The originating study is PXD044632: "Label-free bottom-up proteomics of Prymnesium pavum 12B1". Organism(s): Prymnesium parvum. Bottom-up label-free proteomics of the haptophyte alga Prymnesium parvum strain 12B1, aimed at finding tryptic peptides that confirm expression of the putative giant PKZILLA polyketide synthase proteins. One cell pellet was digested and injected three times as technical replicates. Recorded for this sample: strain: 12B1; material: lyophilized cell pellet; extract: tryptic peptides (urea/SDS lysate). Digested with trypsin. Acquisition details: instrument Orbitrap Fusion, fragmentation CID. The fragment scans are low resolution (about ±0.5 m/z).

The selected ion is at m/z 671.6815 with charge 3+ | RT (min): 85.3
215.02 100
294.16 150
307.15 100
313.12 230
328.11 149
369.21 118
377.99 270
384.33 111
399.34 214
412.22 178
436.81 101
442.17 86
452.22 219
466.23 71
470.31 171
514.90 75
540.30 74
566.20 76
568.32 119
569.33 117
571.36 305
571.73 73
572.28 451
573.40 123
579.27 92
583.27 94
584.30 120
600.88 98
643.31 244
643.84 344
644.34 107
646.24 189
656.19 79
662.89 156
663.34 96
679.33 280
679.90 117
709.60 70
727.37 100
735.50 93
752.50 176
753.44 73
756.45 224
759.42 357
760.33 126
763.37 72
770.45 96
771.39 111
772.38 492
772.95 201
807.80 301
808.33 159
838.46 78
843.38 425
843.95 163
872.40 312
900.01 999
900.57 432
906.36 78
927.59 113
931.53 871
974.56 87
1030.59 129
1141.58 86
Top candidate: TILAAWAEERPEVTAAER, probability 99%
Error: -5.0 ppm
Explained peaks:
646.24 → y6
872.40 → y8
436.81 → y8²⁺
514.90 → y9²⁺
579.27 → y10²⁺
643.84 → y11²⁺
679.33 → y12²⁺
772.38 → y13²⁺
807.80 → y14²⁺
843.38 → y15²⁺
900.01 → y16²⁺
215.02 → b2
328.11 → b3
399.34 → b4
470.31 → b5
656.19 → b6
727.37 → b7
1141.58 → b10
571.36 → b10²⁺
763.37 → y13-H2O²⁺
452.22 → b5-H2O
838.46 → b8-H2O